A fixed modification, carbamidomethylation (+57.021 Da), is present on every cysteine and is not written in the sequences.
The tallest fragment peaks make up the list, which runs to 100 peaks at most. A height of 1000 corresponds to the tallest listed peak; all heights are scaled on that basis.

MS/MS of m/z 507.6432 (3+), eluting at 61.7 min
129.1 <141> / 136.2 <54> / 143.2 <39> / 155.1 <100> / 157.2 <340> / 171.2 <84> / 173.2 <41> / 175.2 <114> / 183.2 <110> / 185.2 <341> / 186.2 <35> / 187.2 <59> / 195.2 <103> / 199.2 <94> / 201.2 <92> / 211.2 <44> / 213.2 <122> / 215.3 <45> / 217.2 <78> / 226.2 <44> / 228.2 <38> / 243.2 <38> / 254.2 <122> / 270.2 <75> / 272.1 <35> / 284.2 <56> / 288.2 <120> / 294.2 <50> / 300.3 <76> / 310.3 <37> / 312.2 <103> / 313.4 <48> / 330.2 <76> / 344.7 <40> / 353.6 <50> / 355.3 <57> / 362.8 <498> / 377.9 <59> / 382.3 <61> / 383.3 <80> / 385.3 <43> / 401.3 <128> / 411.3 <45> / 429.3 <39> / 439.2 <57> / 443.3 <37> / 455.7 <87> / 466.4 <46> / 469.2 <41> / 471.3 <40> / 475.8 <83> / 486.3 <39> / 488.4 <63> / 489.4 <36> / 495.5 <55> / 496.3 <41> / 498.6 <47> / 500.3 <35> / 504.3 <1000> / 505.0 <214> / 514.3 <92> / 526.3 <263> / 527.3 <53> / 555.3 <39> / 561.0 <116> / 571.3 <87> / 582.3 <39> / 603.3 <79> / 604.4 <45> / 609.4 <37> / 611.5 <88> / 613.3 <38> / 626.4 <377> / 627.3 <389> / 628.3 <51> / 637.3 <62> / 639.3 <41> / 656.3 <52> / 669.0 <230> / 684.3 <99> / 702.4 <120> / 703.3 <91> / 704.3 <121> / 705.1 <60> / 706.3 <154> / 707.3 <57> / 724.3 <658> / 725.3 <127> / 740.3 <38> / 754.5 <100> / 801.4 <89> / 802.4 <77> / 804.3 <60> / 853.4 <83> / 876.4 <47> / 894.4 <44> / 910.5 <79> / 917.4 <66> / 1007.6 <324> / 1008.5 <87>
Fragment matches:
- y(1) +R, 175.2
- y(2) +L, 288.2
- y(5) +PQL, 626.4
- y(6) +K, 754.5
- y(8) +GV, 910.5
- y(8)^2, 455.7
- y(9) +P, 1007.6
- y(9)^2, 504.3
- y(12)^2 +DTL, 669.0
- y(13)^2 +A, 704.3
- b(2) +LA, 185.2
- b(3) +D, 300.3
- b(5) +TL, 514.3
- a(3), 272.1
- a(2) or y(1)-H2O, 157.2
- y(3)^2 or b(4)^2, 201.2
- y(3) or b(4), 401.3
- b(11)^2 or y(10)^2, 561.0
- b(6) or y(11)^2, 611.5
- y(9) iso1, 1008.5
Candidate sequences:
* LADTLPGVKPQLLR (confidence 0.75)
* LADTLPGVKPQLIR (confidence 0.20)
Observed mass: 1519.908 Da

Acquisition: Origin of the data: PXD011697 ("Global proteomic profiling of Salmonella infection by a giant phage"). The sample under study is from Salmonella phage SPN3US. Recorded for this sample: material: cells; medium: M9CA medium with glucose. Proteolysis was carried out with trypsin. Measured on Orbitrap Fusion Lumos. Fragments were measured at unit resolution, so match them within 0.5 m/z.